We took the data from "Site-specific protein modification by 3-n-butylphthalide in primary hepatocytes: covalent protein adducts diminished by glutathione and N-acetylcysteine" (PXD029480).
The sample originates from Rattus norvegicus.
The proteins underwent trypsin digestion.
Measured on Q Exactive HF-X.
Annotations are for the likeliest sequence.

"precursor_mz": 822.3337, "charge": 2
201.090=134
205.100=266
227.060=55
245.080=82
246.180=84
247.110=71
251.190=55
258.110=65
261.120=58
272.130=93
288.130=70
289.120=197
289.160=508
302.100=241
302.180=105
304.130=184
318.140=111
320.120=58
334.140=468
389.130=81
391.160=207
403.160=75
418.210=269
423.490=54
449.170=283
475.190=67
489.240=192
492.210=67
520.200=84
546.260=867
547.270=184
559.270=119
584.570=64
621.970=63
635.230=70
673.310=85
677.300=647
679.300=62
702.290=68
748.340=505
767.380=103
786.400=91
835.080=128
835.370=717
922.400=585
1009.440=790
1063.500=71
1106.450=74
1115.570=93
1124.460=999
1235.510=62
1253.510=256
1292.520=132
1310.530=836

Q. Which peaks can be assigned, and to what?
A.
258.110,internal-GAE
272.130,y2-NH3
289.160,y2
302.100,internal-GED
334.140,b3
389.130,internal-GEDS
391.160,b4
418.210,y3
489.240,y4
492.210,a5
520.200,b5
546.260,y5
635.230,b6
677.300,y6
748.340,y7
835.370,y8
922.400,y9
1009.440,y10
1106.450,y11-H2O
1124.460,y11
1235.510,y12-H2O
1253.510,y12
1292.520,y13-H2O
1310.530,y13

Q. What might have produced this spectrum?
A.
* DAFGEDSSSAMGAENR - confident